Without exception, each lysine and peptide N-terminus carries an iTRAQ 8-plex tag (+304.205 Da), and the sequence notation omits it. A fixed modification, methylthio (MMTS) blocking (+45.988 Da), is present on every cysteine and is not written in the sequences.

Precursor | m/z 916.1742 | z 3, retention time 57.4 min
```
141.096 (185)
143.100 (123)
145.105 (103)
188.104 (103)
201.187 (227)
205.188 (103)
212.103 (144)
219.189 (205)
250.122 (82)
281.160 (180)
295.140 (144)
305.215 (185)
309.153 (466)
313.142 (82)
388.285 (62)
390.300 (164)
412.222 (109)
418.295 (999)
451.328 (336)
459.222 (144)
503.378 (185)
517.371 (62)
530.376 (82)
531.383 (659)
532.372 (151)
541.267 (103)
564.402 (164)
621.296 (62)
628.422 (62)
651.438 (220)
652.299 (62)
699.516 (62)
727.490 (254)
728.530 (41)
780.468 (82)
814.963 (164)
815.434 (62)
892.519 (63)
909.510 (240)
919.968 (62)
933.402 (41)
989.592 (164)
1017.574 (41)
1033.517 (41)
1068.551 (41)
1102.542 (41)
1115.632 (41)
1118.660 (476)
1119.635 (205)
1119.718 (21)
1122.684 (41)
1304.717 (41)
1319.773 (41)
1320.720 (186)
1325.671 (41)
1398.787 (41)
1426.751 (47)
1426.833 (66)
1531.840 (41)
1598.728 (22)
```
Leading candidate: ILPVFDEPPNPTNVEESLK (confidence 0.99)
Modifications: only the fixed ones
Molecular formula: C111[13C]14H200N28[15N]2O38
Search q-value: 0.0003
Organism: Homo sapiens
Precursor neutral mass: 2745.501 Da
Residues whose order the peaks leave open: F5-D6, P9-N10, P11-V14, L18-K19
Identified fragments: 212.103 is internal PN; 309.153 is internal PPN; 390.300 is a1; 418.295 is b1; 459.222 is internal PVFD; 503.378 is a2; 531.383 is b2; 564.402 is y2; 621.296 is internal PPNPTN; 628.422 is b3; 651.438 is y3; 727.490 is b4; 780.468 is y4; 909.510 is y5; 989.592 is b6; 1118.660 is b7; 1320.720 is y9; 1531.840 is y11

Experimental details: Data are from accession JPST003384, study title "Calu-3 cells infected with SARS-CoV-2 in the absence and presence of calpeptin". Source organism: Homo sapiens. The study examines how the proteome of the human lung adenocarcinoma cell line Calu-3 changes on SARS-CoV-2 infection. Infection was done with and without calpeptin, a cysteine protease inhibitor that acts on the viral protease Mpro and on host cathepsin L and calpain. Each sample was fractionated, apparently by cation exchange, and the fractions were analysed by LC-MS/MS. Experimental condition: strain: Calu-3; material: cells. The proteins had been digested by trypsin. What were the spectra measured on? TripleTOF 5600.